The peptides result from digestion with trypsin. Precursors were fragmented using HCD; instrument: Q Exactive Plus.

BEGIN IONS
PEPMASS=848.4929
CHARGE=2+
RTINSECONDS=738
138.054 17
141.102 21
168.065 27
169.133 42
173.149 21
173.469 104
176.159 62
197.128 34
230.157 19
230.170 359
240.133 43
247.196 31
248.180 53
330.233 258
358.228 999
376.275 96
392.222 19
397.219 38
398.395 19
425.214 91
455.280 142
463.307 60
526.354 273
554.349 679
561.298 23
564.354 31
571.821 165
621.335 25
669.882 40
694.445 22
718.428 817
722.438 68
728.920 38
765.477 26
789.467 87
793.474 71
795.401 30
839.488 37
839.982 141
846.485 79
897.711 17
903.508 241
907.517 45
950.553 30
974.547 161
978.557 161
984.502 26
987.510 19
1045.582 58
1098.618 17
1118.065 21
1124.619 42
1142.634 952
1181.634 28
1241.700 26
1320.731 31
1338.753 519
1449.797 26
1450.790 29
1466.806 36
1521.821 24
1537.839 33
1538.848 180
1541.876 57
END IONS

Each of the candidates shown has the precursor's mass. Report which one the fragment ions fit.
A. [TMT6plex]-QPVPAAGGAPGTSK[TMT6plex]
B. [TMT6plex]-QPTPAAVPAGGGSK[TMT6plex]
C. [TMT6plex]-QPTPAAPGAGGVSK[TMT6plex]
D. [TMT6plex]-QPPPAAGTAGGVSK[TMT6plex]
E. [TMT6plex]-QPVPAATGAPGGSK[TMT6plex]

A, which is [TMT6plex]-QPVPAAGGAPGTSK[TMT6plex].

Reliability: very strong, 99%
Identified fragments:
* 169.133 = PV-CO internal
* 197.128 = PV internal
* 230.170 = cleaved tag
* 240.133 = PAA internal
* 330.233 = a1+
* 358.228 = b1+
* 376.275 = y1+
* 425.214 = PAAGGA internal
* 455.280 = b2+
* 463.307 = y2+
* 526.354 = a3+
* 554.349 = b3+
* 564.354 = y3+
* 571.821 = y11++
* 669.882 = y13++
* 694.445 = a5+
* 718.428 = y5+
* 722.438 = b5+
* 765.477 = a6+
* 789.467 = y6+
* 793.474 = b6+
* 839.488 = precursor-H2O++
* 839.982 = precursor-NH3++
* 846.485 = y7+
* 903.508 = y8+
* 907.517 = b8+
* 950.553 = a9+
* 974.547 = y9+
* 978.557 = b9+
* 1045.582 = y10+
* 1124.619 = y11-H2O+
* 1142.634 = y11+
* 1241.700 = y12+
* 1338.753 = y13+